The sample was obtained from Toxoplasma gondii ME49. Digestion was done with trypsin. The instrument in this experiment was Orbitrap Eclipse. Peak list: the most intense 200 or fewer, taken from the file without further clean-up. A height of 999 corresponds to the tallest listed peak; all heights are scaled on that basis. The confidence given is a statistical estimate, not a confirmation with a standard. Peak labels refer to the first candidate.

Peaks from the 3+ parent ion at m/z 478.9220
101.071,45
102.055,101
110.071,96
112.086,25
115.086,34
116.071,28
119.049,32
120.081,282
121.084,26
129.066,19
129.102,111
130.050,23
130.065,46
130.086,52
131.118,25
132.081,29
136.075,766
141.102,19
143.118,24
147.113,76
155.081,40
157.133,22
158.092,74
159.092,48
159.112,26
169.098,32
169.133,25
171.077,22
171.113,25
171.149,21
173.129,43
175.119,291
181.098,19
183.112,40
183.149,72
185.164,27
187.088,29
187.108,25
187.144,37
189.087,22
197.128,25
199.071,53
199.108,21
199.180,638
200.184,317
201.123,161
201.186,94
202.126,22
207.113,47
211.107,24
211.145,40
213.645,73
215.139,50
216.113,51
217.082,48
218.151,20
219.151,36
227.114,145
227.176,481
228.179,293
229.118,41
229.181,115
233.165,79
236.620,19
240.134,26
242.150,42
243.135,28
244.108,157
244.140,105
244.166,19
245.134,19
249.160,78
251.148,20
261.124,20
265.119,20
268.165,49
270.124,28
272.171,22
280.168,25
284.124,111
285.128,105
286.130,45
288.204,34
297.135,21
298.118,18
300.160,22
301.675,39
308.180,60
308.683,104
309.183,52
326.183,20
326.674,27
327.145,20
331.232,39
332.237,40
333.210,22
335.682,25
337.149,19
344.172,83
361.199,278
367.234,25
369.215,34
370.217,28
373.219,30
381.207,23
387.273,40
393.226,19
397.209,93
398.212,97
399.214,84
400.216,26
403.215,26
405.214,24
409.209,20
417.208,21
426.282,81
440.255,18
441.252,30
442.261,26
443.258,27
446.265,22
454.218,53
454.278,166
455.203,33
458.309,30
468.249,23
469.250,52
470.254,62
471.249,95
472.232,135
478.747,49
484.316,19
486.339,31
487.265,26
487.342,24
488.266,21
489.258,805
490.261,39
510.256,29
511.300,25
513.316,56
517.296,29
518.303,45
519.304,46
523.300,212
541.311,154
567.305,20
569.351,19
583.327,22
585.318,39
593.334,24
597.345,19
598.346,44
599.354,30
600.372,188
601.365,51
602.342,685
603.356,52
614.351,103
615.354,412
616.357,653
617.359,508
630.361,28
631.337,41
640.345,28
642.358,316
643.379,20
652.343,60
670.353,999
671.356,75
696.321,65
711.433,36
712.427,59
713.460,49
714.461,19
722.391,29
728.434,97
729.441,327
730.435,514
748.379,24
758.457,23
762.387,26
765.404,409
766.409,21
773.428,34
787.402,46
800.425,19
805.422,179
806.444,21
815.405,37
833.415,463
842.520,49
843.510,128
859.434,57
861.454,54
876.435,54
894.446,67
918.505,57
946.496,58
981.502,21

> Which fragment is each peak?
| m/z | ion |
|---|---|
| 101.071 | immonium Q |
| 102.055 | immonium E |
| 112.086 | immonium R-NH3 |
| 136.075 | immonium Y |
| 158.092 | y(1)-NH3 |
| 159.092 | immonium W |
| 173.129 | internal-LS-CO |
| 175.119 | y(1) |
| 183.112 | internal-LS-H2O |
| 183.149 | internal-PL-CO |
| 189.087 | internal-SE-CO |
| 199.071 | internal-SE-H2O |
| 201.123 | internal-LS |
| 202.126 | internal-LS iso1 |
| 211.145 | internal-PL |
| 217.082 | internal-SE |
| 227.114 | b(2)-NH3 |
| 236.620 | y(3)-NH3 2+ |
| 242.150 | internal-LQ |
| 244.140 | b(2) |
| 245.134 | y(3) 2+ |
| 301.675 | y(4) 2+ |
| 326.674 | b(6)-H2O 2+ |
| 335.682 | b(6) 2+ |
| 344.172 | y(2)-NH3 |
| 361.199 | y(2) |
| 405.214 | internal-YLQ |
| 417.208 | b(7) 2+ |
| 426.282 | a(4) |
| 454.278 | b(4) |
| 471.249 | y(3)-H2O |
| 472.232 | y(3)-NH3 |
| 489.258 | y(3) |
| 490.261 | y(3) iso1 |
| 513.316 | a(5) |
| 523.300 | b(5)-H2O |
| 541.311 | b(5) |
| 585.318 | y(4)-NH3 |
| 602.342 | y(4) |
| 642.358 | a(6) |
| 652.343 | b(6)-H2O |
| 670.353 | b(6) |
| 671.356 | b(6) iso1 |
| 748.379 | y(5)-NH3 |
| 765.404 | y(5) |
| 766.409 | y(5) iso1 |
| 805.422 | a(7) |
| 815.405 | b(7)-H2O |
| 833.415 | b(7) |
| 876.435 | y(6)-H2O |
| 894.446 | y(6) |
| 918.505 | a(8) |
| 946.496 | b(8) |

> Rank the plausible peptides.
SRPLSEYLQWR (prob. 99%)

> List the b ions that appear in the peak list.
b2, b4, b5, b6, b7 and b8.

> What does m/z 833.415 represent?
The peak at m/z 833.415 is assigned to b(7), which represents the first 7 residues (SRPLSEY), charge 1+.

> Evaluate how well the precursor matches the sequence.
Against the calculated m/z of 478.9211, the error is +1.8 ppm.